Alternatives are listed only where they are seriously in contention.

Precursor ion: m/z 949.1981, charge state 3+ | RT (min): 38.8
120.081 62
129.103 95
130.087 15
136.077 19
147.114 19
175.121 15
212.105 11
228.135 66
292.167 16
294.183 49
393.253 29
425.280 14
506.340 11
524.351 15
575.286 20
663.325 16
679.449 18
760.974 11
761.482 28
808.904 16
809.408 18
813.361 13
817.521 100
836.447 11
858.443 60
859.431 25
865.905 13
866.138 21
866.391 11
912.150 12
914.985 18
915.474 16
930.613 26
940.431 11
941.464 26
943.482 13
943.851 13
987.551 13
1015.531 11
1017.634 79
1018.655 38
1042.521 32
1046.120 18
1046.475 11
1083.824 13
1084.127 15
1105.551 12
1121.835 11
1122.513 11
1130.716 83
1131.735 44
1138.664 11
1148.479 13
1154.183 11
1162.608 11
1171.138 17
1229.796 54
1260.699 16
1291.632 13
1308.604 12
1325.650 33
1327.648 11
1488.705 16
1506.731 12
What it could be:
* LNVDENQKTPADYKVISIPTLIVFK [firm]
Modifications: none; Chemical formula: C131H213N31O39; Theoretical neutral mass: 2844.5637 Da; Precursor mass error: +3.1 ppm; Share of listed intensity explained: 68%; Cleavages seen: 15 of 24; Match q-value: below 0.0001; Source protein: Thioredoxin (SAMN02745219_02295, A0A1M6IDZ2); Protein positions: 79-103; Observed mass: 2844.572 Da; Stretches of unproven order: L1-N2, V3-Q7, P10-D12, P19-L21
Peaks accounted for: 147.114 [y1], 294.183 [y2], 393.253 [y3], 506.340 [y4], 817.521 [y7], 930.613 [y8], 1017.634 [y9], 1130.716 [y10], 1229.796 [y11], 679.449 [y12^2], 760.974 [y13^2], 228.135 [b2], 813.361 [b7], 941.464 [b8], 1042.521 [b9], 1325.650 [b12], 663.325 [b12^2], 1488.705 [b13], 808.904 [b14^2], 858.443 [b15^2], 914.985 [b16^2], 129.103 [y1-H2O], 130.087 [y1-NH3], 1308.604 [b12-NH3], 1105.551 [b20-NH3^2], 292.167 [internal YK], 425.280 [internal IPTL], 524.351 [internal PTLIV], 575.286 [internal PADYK], 120.081 [imm F], 136.077 [imm Y], 809.408 [b14^2+i]

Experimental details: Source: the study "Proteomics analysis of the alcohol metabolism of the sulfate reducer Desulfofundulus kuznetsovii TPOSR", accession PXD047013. In terms of species, the sample is from Desulfofundulus sp. TPOSR. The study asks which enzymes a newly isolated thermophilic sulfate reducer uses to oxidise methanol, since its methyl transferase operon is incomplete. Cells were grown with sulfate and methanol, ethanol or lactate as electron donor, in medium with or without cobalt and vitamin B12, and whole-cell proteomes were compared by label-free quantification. Experimental condition: strain: TPOSR (DSM 110707); genome: GCF_011393055.1; material: cells; treatment: lactate (20 mM) as electron donor; time: mid-exponential phase. Digested with trypsin. Acquired on Orbitrap Exploris 480 with HCD.